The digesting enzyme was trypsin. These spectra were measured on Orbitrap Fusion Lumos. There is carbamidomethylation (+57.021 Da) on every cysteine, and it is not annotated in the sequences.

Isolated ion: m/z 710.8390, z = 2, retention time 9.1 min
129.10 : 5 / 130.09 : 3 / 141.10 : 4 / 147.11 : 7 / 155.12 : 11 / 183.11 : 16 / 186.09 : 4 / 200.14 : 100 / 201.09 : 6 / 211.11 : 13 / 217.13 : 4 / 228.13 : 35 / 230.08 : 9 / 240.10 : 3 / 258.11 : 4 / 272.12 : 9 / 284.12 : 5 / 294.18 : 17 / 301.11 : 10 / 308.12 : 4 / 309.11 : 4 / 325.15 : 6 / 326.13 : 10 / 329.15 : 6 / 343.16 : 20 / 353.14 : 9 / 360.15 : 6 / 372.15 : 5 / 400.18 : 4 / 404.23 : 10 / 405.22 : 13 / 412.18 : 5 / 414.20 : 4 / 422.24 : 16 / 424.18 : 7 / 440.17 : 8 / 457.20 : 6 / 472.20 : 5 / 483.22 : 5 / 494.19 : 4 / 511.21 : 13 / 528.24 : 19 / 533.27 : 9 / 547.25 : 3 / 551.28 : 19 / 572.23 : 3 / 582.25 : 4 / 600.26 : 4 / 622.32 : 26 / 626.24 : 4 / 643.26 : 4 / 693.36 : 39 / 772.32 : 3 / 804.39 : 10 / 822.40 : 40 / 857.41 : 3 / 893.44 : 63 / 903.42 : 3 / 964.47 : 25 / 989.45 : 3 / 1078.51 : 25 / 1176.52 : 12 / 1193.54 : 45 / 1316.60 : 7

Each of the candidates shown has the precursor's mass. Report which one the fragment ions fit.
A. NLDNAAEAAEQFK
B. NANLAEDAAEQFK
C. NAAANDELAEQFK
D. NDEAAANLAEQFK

Choice A (NLDNAAEAAEQFK).

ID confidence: secure, 99%
Explained peaks:
y1-H2O: 129.10
y1-NH3: 130.09
y1: 147.11
int. NA: 186.09
a2: 200.14
int. AE: 201.09
b2-NH3: 211.11
b2: 228.13
int. DN: 230.08
int. AAE: 272.12
y2: 294.18
int. DNA: 301.11
b3-H2O: 325.15
b3-NH3: 326.13
int. AEQ: 329.15
b3: 343.16
int. DNAA: 372.15
int. AAEQ: 400.18
y3-H2O: 404.23
y3-NH3: 405.22
int. LDNA: 414.20
y3: 422.24
b4-NH3: 440.17
b4: 457.20
b5-NH3: 511.21
b5: 528.24
y4-H2O: 533.27
y4: 551.28
b6-NH3: 582.25
y5: 622.32
y6: 693.36
y7-H2O: 804.39
y7: 822.40
y8: 893.44
y9: 964.47
y10: 1078.51
y11-NH3: 1176.52
y11: 1193.54